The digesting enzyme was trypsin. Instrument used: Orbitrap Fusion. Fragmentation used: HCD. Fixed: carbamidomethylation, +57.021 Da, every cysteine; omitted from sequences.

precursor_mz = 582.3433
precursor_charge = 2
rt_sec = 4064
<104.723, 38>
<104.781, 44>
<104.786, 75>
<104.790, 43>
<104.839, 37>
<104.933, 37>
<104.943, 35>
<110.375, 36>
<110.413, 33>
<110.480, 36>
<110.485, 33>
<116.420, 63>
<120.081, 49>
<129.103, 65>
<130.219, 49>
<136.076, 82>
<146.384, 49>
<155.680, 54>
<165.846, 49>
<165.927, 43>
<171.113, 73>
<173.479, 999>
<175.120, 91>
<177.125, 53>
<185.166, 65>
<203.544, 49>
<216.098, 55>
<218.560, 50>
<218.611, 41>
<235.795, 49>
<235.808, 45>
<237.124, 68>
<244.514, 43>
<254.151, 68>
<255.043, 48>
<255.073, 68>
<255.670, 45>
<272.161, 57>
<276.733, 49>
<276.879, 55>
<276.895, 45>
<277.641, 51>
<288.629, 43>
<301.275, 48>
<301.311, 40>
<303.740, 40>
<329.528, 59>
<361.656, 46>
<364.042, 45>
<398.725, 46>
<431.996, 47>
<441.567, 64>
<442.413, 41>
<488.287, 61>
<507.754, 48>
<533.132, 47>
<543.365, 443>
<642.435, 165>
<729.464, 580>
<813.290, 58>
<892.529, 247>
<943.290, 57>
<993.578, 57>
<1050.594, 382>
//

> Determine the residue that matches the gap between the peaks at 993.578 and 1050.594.
They sit 57.016 apart, and that matches glycine (G) (residue mass 57.021).

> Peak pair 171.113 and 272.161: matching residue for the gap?
They sit 101.048 apart, and that matches threonine (T) (residue mass 101.048).

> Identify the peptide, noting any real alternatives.
IGTYSVALLAR [0.99]

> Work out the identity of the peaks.
Imm-Y at 136.08; b2 at 171.11; y1 at 175.12; b3-H2O at 254.15; b3 at 272.16; y9-H2O^2 at 488.29; y5 at 543.37; y6 at 642.44; y7 at 729.46; y8 at 892.53; y9 at 993.58; y10 at 1050.59

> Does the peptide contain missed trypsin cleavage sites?
There are none.

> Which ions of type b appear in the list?
b2 and b3.

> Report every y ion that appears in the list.
y1, y5, y6, y7, y8, y9 and y10.

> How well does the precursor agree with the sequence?
The error is +0.9 ppm, given a calculated m/z of 582.3428.